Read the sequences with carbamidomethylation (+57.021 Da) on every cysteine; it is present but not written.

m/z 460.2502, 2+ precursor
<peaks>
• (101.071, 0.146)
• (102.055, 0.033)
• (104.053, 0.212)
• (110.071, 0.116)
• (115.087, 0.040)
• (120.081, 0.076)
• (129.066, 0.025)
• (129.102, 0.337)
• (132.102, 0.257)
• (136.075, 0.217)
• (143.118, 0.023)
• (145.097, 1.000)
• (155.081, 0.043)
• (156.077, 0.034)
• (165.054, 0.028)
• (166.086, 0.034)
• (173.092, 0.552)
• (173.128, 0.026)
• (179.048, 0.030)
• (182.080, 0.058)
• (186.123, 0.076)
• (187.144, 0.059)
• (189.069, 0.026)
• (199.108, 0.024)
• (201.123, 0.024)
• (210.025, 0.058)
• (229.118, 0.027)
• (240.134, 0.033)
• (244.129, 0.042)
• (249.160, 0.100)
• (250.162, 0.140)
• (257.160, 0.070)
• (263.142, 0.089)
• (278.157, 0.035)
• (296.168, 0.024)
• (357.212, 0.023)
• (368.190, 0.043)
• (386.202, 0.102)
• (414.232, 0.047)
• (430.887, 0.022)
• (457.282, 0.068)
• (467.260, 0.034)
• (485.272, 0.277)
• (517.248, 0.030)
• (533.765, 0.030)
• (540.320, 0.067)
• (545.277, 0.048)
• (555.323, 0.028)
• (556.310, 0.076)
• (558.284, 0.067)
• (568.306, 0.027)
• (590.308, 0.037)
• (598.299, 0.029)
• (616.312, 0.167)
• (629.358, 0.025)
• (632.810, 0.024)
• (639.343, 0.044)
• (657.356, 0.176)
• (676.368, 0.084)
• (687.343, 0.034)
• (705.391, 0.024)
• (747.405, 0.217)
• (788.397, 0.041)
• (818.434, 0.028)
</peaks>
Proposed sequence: TAAGKEVML
How sure: 0.99
Formula: C39H70N10O13S
Monoisotopic mass: 918.4845 Da
Precursor error: +1.5 ppm
Share of listed intensity explained: 57%
Backbone bonds with an ion: 5 of 8
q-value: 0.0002
Organism: Homo sapiens
Measured neutral mass: 918.486 Da
Interpreted peaks: 132.102 is y1 | 263.142 is y2 | 676.368 is y6 | 747.405 is y7 | 173.092 is b2 | 244.129 is b3 | 558.284 is b6 | 657.356 is b7 | 788.397 is b8 | 155.081 is b2-H2O | 639.343 is b7-H2O | 145.097 is a2 | 629.358 is a7 | 101.071 is int(AG-CO) | 129.066 is int(AG) | 186.123 is int(GK) | 201.123 is int(EV-CO) | 229.118 is int(EV) | 257.160 is int(AGK) | 357.212 is int(KEV) | 386.202 is int(AGKE) | 414.232 is int(GKEV) | 102.055 is imm. E | 104.053 is imm. M

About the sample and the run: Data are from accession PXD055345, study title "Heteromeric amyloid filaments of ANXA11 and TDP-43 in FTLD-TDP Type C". The biological material was derived from Homo sapiens. Cleaved with chymotrypsin. Setup: Q Exactive Plus, HCD.